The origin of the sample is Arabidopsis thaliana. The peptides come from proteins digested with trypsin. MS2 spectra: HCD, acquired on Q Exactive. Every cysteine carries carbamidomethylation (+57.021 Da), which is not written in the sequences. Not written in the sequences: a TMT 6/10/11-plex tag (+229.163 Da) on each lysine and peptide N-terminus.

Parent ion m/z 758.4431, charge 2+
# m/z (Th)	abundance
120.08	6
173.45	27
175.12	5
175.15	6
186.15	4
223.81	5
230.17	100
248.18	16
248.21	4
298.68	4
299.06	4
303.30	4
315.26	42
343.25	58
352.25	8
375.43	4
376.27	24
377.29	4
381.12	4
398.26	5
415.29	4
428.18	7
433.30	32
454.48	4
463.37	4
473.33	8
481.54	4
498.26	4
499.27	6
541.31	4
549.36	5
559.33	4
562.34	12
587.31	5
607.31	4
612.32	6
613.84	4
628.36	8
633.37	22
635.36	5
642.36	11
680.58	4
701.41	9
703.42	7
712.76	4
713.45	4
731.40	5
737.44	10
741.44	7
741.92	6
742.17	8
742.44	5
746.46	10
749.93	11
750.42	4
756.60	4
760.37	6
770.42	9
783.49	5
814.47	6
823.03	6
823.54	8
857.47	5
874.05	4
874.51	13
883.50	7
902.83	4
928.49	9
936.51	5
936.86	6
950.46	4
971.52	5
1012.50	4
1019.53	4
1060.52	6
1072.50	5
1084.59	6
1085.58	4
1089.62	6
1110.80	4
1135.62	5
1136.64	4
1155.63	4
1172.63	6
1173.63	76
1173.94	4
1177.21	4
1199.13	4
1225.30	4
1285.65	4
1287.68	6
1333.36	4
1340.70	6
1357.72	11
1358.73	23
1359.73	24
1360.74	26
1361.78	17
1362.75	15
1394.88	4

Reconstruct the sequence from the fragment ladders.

A precursor at m/z 758.4431 with charge 2+ means a neutral mass of 1514.872 Da.

From the C-terminus, the y series, with water plus one proton (19.018) as its origin:
y1 376.27: +357.25 = K(+229.16)
y2 433.30: +57.03 = G
y3 562.34: +129.04 = E
y4 633.37: +71.03 = A
y5 746.46: +113.09 = L/I
y6 874.51: +128.05 = Q
y(n) 1173.63: +299.12 = an unresolved gap
From the end of the y ladder to the whole peptide (MH+): 342.25 = L/I with the terminal +229.16

b series | from N-terminus | start H+ (1.007):
b1 343.25: +342.24 = L/I with the terminal +229.16
b(n) 642.36: +299.11 = an unresolved gap
b(n) 770.42: +128.06 = Q
b(n) 883.50: +113.08 = L/I

Reading, N- to C-terminus: L[gap 299.11]QLAEGK (unresolved stretches are given as masses). Any L could be I.

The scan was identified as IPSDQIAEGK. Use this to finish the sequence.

299.11: PSD, 299.112 by calculation
Its calculated mass is 1514.871 Da, and the precursor gives 1514.872.

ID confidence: 99%
Fragment assignments: 230.17 = intact tag, 315.26 = a1, 343.25 = b1, 376.27 = y1, 428.18 = internal PSDQ, 433.30 = y2, 562.34 = y3, 587.31 = y9 2+, 633.37 = y4, 642.36 = b4, 746.46 = y5, 749.93 = p-NH3 2+, 770.42 = b5, 874.51 = y6, 883.50 = b6, 971.52 = y7-H2O, 1155.63 = y9-H2O, 1173.63 = y9